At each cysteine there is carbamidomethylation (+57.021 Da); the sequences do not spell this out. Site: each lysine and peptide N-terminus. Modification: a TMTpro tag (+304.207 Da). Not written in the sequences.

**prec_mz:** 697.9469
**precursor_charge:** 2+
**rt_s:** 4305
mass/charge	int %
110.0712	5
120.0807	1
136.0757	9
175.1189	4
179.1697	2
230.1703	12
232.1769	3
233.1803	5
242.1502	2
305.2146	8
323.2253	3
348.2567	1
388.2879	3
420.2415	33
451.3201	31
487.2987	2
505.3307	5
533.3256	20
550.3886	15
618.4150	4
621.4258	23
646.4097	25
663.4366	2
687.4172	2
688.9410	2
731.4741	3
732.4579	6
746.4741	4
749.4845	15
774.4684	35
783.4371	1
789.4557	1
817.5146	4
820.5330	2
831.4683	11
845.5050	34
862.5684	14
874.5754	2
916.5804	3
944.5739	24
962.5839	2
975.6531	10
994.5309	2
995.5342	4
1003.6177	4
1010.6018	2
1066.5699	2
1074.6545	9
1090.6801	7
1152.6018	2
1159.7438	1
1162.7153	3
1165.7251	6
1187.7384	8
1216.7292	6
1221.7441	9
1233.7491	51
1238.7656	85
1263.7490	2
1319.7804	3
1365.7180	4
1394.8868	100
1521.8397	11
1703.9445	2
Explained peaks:
1394.8868 → precursor
774.4684 → b4
845.5050 → b5
420.2415 → b1
451.3201 → y1
646.4097 → b3
944.5739 → b6
621.4258 → y3
533.3256 → b2
550.3886 → y2
749.4845 → y4
862.5684 → y5
975.6531 → y6
305.2146 → intact tag
732.4579 → y4-NH3
505.3307 → a2
746.4741 → a4
817.5146 → a5
618.4150 → a3
731.4741 → y4-H2O
916.5804 → a6
688.9410 → precursor-H2O 2+
242.1502 → int(LQ)
Best match: DILQAVK
Estimated confidence: confident, 99%
Formula: C51[13C]14H113N11[15N]4O17
Theoretical neutral mass: 1393.8790 Da
Cleavages seen: 6 of 6
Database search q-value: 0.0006
Observed mass: 1393.879 Da
Order not shown by the fragments: none

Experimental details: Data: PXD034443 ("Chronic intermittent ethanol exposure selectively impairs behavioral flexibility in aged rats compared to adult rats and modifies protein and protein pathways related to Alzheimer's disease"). The sample analysed here came from Rattus norvegicus. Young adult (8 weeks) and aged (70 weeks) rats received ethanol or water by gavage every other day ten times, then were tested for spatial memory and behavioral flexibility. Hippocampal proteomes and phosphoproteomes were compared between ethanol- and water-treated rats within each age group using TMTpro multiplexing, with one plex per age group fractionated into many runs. Digested with trypsin. MS/MS acquired on Q Exactive HF.